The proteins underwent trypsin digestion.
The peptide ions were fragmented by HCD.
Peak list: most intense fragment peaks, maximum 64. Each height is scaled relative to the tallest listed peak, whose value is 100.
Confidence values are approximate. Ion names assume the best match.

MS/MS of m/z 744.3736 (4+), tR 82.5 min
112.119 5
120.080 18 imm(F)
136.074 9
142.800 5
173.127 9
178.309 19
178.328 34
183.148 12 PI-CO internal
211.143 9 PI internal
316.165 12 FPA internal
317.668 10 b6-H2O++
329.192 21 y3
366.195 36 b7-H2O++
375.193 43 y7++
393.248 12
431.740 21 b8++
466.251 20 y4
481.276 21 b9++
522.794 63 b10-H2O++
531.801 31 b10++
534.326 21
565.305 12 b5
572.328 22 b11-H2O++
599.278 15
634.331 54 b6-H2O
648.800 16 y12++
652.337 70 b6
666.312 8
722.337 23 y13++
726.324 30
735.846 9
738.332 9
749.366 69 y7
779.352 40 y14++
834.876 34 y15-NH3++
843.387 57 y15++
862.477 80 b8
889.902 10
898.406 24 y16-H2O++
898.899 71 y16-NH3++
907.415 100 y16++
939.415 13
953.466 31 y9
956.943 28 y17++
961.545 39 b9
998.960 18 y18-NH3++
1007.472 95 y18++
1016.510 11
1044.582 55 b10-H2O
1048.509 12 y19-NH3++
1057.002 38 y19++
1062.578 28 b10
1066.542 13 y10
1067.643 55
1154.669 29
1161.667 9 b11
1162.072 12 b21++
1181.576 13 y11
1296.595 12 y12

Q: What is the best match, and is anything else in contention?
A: HLNSLSPIVTVQQNFDDLGFPADHPGR (confident, 99%)